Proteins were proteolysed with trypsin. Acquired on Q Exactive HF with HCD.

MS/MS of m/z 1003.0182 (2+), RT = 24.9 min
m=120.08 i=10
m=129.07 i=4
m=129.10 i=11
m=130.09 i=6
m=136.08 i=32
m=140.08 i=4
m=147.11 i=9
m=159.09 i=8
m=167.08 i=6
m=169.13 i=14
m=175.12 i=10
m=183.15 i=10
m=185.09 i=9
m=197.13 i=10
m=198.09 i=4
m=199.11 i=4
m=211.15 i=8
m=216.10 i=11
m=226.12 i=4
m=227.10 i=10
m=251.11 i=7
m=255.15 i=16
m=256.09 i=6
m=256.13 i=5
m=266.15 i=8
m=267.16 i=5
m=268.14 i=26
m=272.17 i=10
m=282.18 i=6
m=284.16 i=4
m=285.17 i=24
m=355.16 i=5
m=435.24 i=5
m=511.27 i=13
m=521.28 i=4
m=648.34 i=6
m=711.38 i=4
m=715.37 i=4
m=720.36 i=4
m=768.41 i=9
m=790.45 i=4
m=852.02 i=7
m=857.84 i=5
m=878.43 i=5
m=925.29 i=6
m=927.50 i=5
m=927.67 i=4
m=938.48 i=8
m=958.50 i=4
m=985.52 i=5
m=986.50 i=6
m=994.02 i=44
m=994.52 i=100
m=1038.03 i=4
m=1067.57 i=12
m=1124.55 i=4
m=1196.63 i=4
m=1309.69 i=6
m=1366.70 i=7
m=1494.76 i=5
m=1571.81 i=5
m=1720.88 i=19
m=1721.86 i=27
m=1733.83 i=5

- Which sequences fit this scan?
  QRPEQGLEWIGYIYPR 99%

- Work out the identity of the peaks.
  Y immonium	136.08
W immonium	159.09
y1	175.12
PE-CO internal	199.11
PE internal	227.10
y2-NH3	255.15
b2-H2O	267.16
b2-NH3	268.14
y2	272.17
b2	285.17
PEQ internal	355.16
y3	435.24
b4	511.27
y5	711.38
b12-H2O^2+	720.36
y6	768.41
b8	938.48
parent-H2O^2+	994.02
parent-NH3^2+	994.52
y8	1067.57
b9	1124.55
y9	1196.63
y10	1309.69
y11	1366.70
y12	1494.76
y14	1720.88

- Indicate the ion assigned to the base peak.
  The peak at m/z 994.52 belongs to parent-NH3^2+, i.e. the whole peptide after loss of ammonia.

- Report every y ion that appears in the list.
  y1, y2, y3, y5, y6, y8, y9, y10, y11, y12 and y14.

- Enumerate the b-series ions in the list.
  b2, b4, b8 and b9.